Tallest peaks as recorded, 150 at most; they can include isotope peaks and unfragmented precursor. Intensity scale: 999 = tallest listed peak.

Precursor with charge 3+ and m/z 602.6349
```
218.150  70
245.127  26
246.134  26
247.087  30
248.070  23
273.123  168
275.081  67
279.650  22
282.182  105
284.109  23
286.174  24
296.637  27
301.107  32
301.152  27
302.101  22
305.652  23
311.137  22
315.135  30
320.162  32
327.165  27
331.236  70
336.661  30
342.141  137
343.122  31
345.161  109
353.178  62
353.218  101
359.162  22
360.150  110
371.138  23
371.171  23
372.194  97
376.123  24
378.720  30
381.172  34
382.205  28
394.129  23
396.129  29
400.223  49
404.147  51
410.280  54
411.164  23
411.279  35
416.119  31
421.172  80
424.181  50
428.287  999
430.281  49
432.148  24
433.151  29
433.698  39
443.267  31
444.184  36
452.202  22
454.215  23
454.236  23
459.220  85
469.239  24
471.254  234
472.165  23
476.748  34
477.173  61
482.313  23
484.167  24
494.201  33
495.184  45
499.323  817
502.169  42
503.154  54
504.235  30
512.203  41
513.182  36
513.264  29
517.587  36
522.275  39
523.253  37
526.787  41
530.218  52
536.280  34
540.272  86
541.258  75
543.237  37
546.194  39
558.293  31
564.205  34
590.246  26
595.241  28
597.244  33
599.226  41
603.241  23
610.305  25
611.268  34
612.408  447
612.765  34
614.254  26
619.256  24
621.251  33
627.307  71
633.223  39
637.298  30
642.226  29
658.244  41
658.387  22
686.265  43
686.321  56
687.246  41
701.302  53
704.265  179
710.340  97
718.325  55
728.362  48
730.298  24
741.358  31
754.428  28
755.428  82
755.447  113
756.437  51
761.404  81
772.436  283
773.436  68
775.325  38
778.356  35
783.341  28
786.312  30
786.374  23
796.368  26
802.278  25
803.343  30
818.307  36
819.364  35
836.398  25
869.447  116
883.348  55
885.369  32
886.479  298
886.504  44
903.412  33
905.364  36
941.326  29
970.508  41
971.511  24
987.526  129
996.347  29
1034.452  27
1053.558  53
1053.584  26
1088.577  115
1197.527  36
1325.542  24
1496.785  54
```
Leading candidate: VVSNASC[+57.0215]TTNC[+57.0215]LAPIAK (confidence 50%) / VVSNASC[+57.0215]TTNC[+57.0215]LAPLAK (confidence 50%)
Leucine and isoleucine cannot be told apart here.
Measured neutral mass: 1804.883 Da
Peaks accounted for (first sequence): 218.150 y2, 331.236 y3, 428.287 y4, 499.323 y5, 612.408 y6, 772.436 y7, 886.479 y8, 987.526 y9, 1088.577 y10, 286.174 b3, 400.223 b4, 471.254 b5, 558.293 b6, 718.325 b7, 819.364 b8, 1034.452 b10, 869.447 y8-NH3, 970.508 y9-NH3, 536.280 y10-NH3 2+, 382.205 b4-H2O, 454.236 b5-NH3, 540.272 b6-H2O, 541.258 b6-NH3, 701.302 b7-NH3, 247.087 int. NC[+57.0215]-CO, 248.070 int. SC[+57.0215], 275.081 int. NC[+57.0215], 282.182 int. LAP, 301.152 int. VSN, 345.161 int. C[+57.0215]LA, 353.218 int. APIA, 360.150 int. SNAS, 433.151 int. NASC[+57.0215], 477.173 int. C[+57.0215]TTN, 773.436 y7 isotope, 971.511 y9-NH3 isotope

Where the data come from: The digest was prepared with trypsin. Which instrument? timsTOF Pro.